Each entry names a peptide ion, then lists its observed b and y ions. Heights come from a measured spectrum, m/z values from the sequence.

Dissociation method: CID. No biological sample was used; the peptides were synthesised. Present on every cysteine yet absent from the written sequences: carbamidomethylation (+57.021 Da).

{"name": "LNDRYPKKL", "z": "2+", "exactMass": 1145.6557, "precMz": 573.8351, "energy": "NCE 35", "mass_to_charge": [243.1759,260.1969,343.1612,388.2918,402.7581,444.2403,460.2716,485.3446,499.2623,508.2878,517.2931,648.4079,662.3256,759.3784,804.5090,887.4734,919.5359], "h": [0.03,0.17,0.02,0.01,0.06,0.10,0.02,0.05,0.25,1.00,0.27,0.01,0.13,0.02,0.04,0.51,0.02], "label": ["y4++","y2","b3","y3","y6++","b7++","y7++","y4","b4","b8++","y8++","y5","b5","b6","y6","b7","y7"]}

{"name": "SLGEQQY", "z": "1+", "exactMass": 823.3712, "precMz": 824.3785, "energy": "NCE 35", "mass_to_charge": [258.1448,310.1397,387.1874,438.1983,515.2460,567.2409,624.2624,643.3046,737.3464], "h": [0.03,0.08,0.10,0.21,0.44,0.03,0.46,1.00,0.02], "label": ["b3","y2","b4","y3","b5","y4","y5","b6","y6"]}

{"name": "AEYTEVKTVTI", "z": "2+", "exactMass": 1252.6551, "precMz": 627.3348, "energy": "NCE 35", "mass_to_charge": [201.0870,233.1496,332.2180,364.1503,395.2395,411.2056,433.2657,461.7295,465.1980,511.2637,527.2950,561.3607,591.8163,594.2406,660.4291,693.3090,789.4716,821.4039,890.5193,922.4517,1021.5201,1053.5826,1122.5677], "h": [0.07,0.37,0.02,0.07,0.03,0.04,0.04,0.18,0.09,0.06,0.42,1.00,0.05,0.26,0.46,0.26,0.21,0.06,0.28,0.08,0.66,0.24,0.16], "label": ["b2","y2","y3","b3","y7++","b7++","y4","b8++","b4","b9++","y9++","y5","y10++","b5","y6","b6","y7","b7","y8","b8","b9","y9","b10"]}

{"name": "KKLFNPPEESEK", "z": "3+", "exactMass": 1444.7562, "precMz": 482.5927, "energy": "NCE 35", "mass_to_charge": [359.6663,363.1874,364.7263,408.1927,465.2142,492.2300,517.3497,542.2953,621.2726,631.3926,650.3326,659.3379,718.3254,815.3781], "h": [0.03,0.03,0.05,1.00,0.04,0.02,0.03,0.02,0.07,0.15,0.05,0.12,0.43,0.18], "label": ["y6++","y3","b6++","y7++","y8++","y4","b4","b9++","y5","b5","b11++","y11++","y6","y7"]}

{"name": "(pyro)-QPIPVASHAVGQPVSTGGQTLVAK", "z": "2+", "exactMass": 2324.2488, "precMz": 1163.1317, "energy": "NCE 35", "mass_to_charge": [419.2289,430.3024,518.2973,531.3501,589.3344,659.4086,676.3665,682.8697,716.4301,726.3857,756.9227,773.4516,776.9095,805.4203,813.4254,825.4521,868.9681,874.4993,884.4625,897.9603,904.4867,948.4841,961.5313,983.5309,1002.5472,1005.0262,1040.5524,1054.5604,1059.0894,1060.5997,1090.0790,1107.6157,1168.6110,1265.6637,1285.7111,1342.7325,1364.7321,1441.8009,1451.7642,1512.8380,1552.8118,1609.8333,1649.8970,1666.8547,1736.9290,1794.9133,1807.9661,1895.9611,1907.0345], "h": [0.02,0.02,0.16,0.05,0.09,0.02,0.04,0.01,0.06,0.04,0.01,0.14,0.01,0.02,0.29,0.12,0.06,0.14,0.58,0.02,0.12,0.07,0.42,1.00,0.48,0.02,0.25,0.03,0.08,0.05,0.05,0.04,0.46,0.02,0.05,0.88,0.47,0.35,0.08,0.34,0.06,0.03,0.13,0.03,0.14,0.07,0.10,0.02,0.01], "label": ["b4","y4","b5","y5","b6","y6","b7","b14++","y7","b15++","y16++","y8","b16++","b17++","b8","y17++","y18++","y9","b9","b19++","y19++","b20++","y10","b10","y21++","b21++","b11","b22++","y22++","y11","b23++","y23++","b12","b13","y13","y14","b14","y15","b15","y16","b16","b17","y17","b18","y18","b19","y19","b20","y20"]}

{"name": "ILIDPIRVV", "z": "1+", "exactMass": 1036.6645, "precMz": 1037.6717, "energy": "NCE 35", "mass_to_charge": [373.2558,583.3926,821.5244,920.5928], "h": [0.01,1.00,0.08,0.05], "label": ["y3","y5","b7","b8"]}

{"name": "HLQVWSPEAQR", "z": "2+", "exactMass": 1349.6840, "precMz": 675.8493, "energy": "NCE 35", "mass_to_charge": [251.1503,300.6586,303.1775,344.1747,374.2146,379.2088,424.7243,478.2773,503.2572,600.3100,607.3198,664.3566,687.3420,751.3886,873.4213,972.4897,977.4839,1048.5210,1100.5483,1176.5796,1213.6324], "h": [0.39,0.01,0.01,0.05,0.09,0.11,0.01,0.29,0.01,0.26,0.04,0.20,0.38,0.14,0.83,0.56,0.07,0.02,1.00,0.04,0.11], "label": ["b2","y5++","y2","y6++","y3","b3","b7++","b4","y4","y5","y10++","b5","y6","b6","y7","y8","b8","b9","y9","b10","y10"]}

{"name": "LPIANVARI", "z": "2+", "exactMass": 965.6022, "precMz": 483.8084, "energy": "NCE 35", "mass_to_charge": [211.1441,288.2030,324.2282,359.2401,378.7400,395.2653,418.2610,427.2664,458.3085,509.3082,572.3515,608.3766,643.3886,756.4727,853.5254], "h": [0.12,0.03,0.06,0.11,0.04,0.06,0.19,1.00,0.05,0.02,0.17,0.03,0.29,0.22,0.04], "label": ["b2","y2","b3","y3","y7++","b4","b8++","y8++","y4","b5","y5","b6","y6","y7","y8"]}

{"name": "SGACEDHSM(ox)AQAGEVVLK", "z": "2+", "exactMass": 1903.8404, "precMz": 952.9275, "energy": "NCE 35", "mass_to_charge": [359.2653,457.7689,458.3337,496.1658,505.1711,531.6844,587.3763,595.7137,620.1981,631.2322,643.3321,644.3978,659.7430,700.8456,715.4349,724.2643,757.2570,765.3669,773.7985,823.3327,843.4935,844.2890,845.3822,879.8747,880.9008,909.4114,914.5306,991.3244,1061.5659,1062.3616,1148.5980,1190.4200,1261.4572,1285.6569,1318.4786,1400.6838,1447.5212,1529.7264,1546.5897,1645.6581,1758.7422], "h": [0.23,0.05,0.33,0.05,0.05,0.05,0.13,0.05,0.33,0.59,0.18,0.46,0.10,0.03,1.00,0.79,0.51,0.28,0.85,0.41,0.33,0.49,0.23,0.10,0.33,0.10,0.67,0.21,0.36,0.44,0.74,0.69,0.46,0.92,0.10,0.41,0.46,0.08,0.54,0.54,0.15], "label": ["y3","y9++","y4","b9++","b5","b10++","y5","b11++","b6","b12++","y12++","y6","b13++","y13++","y7","b14++","b7","y14++","b15++","b16++","y8","b8","y15++","b17++","y16++","y17++","y9","b9","y10","b10","y11","b11","b12","y12","b13","y13","b14","y14","b15","b16","b17"]}

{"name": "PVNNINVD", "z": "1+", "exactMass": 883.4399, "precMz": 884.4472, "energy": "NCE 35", "mass_to_charge": [311.1714,425.2143,538.2984,652.3413,688.3260,751.4097,787.3945], "h": [0.03,0.15,0.34,0.20,0.04,1.00,0.04], "label": ["b3","b4","b5","b6","y6","b7","y7"]}

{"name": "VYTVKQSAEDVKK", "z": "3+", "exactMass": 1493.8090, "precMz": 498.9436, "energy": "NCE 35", "mass_to_charge": [147.1128,245.1552,263.1390,309.6765,364.1867,374.2762,388.7111,439.2425,452.7404,463.2551,489.3031,516.7878,561.2773,566.3220,591.3501,610.8115,616.8459,674.8590,689.3828,698.3776,719.4086,776.4149,904.4734,1121.5474], "h": [0.01,0.01,0.09,0.01,0.02,0.04,0.01,0.01,0.02,0.04,0.06,0.08,0.03,0.06,0.04,0.02,1.00,0.09,0.17,0.16,0.04,0.03,0.01,0.01], "label": ["y1","y4++","b2","y5++","b3","y3","y7++","b8++","y8++","b4","y4","y9++","b10++","y10++","b5","b11++","y11++","b12++","y6","y12++","b6","y7","y8","b10"]}

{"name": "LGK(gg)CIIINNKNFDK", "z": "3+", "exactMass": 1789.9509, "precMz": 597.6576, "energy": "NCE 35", "mass_to_charge": [262.1397,343.6863,383.1981,400.2284,409.2082,413.2507,440.2196,456.7704,496.7616,513.7919,523.2511,553.3036,570.8134,573.2814,609.8457,634.8608,651.3461,686.3654,689.8610,765.3890,799.4495,810.9299,822.9299,839.4407,879.4319,912.5335,992.5160,1026.5764,1105.6000], "h": [0.06,0.02,0.09,0.09,0.04,0.53,0.19,0.04,0.45,0.04,0.19,0.74,0.11,0.23,0.13,0.04,0.11,0.57,1.00,0.23,0.51,0.51,0.49,0.87,0.38,0.17,0.23,0.04,0.04], "label": ["y2","b5++","y6++","b6++","y3","b3","y7++","b7++","y8++","b8++","y4","y9++","b9++","b4","y10++","b10++","y5","b5","y11++","y6","b6","y12++","b13++","y13++","y7","b7","y8","b8","y9"]}